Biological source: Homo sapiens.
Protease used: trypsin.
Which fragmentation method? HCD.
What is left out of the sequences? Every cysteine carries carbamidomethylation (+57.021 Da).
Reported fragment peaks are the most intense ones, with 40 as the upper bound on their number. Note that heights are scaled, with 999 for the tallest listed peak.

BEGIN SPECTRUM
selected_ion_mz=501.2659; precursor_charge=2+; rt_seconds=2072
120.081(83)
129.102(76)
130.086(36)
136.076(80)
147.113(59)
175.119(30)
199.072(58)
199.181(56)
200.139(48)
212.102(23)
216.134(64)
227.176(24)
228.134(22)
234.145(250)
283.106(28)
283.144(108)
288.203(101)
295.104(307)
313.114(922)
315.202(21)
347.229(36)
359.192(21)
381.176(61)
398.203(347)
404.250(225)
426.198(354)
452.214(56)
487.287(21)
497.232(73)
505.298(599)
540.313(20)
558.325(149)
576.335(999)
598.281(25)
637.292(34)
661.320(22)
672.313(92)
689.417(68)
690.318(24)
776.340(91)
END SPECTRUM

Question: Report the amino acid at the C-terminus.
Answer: The residue is lysine (K).

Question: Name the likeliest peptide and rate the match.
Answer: (-17.03)-QSNLATGLSK
How sure: 99%

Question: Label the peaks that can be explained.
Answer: y6 (576.335) | b3 (313.114) | y5 (505.298) | b4 (426.198) | a4 (398.203) | b3-H2O (295.104) | y2 (234.145) | y4 (404.250) | y6-H2O (558.325) | y1-H2O (129.102) | b5 (497.232) | y7 (689.417) | y2-H2O (216.134) | y1 (147.113) | b2 (199.072) | internal NL-CO (200.139) | y1-NH3 (130.086) | y3 (347.229) | b7-H2O (637.292) | b6 (598.281) | internal NL (228.134) | y5-H2O (487.287) | internal TGLS (359.192)

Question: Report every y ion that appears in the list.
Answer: y1, y2, y3, y4, y5, y6 and y7.

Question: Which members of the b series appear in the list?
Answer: b2, b3, b4, b5 and b6.

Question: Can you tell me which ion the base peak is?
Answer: For m/z 576.335, the assignment is y6: the last 6 residues (ATGLSK), charge 1+.